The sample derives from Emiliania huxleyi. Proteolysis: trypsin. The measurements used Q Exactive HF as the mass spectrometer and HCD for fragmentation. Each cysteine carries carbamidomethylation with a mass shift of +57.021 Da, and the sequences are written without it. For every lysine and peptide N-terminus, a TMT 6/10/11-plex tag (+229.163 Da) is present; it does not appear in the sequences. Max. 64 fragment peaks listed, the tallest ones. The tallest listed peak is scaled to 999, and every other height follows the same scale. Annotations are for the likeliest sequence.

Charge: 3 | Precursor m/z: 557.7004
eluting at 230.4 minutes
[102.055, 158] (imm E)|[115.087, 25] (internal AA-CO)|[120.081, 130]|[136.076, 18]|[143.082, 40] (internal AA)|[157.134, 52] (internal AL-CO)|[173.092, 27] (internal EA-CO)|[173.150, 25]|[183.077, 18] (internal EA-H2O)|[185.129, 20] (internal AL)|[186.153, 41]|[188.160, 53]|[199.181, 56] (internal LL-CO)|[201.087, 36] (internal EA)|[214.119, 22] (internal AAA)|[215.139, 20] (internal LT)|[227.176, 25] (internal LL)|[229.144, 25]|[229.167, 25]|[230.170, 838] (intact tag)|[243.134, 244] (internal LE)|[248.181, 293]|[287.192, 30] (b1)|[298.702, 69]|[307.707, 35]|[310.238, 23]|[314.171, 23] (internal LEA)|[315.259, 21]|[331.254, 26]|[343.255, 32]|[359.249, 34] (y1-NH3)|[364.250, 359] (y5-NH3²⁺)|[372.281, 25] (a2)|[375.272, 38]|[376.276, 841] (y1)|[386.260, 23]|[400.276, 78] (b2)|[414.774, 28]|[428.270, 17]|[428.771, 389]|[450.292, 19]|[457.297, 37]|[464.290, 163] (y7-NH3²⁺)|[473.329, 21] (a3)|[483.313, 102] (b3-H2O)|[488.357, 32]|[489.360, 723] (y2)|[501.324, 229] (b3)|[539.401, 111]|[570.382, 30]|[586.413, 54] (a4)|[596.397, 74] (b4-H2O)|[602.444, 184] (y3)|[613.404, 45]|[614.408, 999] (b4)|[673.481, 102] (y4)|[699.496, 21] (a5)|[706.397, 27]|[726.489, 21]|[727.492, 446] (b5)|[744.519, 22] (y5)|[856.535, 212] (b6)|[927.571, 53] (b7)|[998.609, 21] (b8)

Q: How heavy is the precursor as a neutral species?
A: 1670.079 Da; that is (m/z − 1.00728) times 3.

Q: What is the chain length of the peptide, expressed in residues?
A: Its length is 12 residues.

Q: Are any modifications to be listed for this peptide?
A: No reportable modification.

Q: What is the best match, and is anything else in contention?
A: GLTLLEAAALIK (99%)

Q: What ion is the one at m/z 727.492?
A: The ion observed at m/z 727.492 is b5. It represents the first 5 residues (GLTLL), charge 1+.

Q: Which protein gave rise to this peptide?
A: Ribosomal protein L7/L12 oligomerisation domain-containing protein (EMIHUDRAFT_251065, R1G458), residues 72 to 83; it is shared, with other genes numbering 1.

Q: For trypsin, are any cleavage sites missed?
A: No missed sites.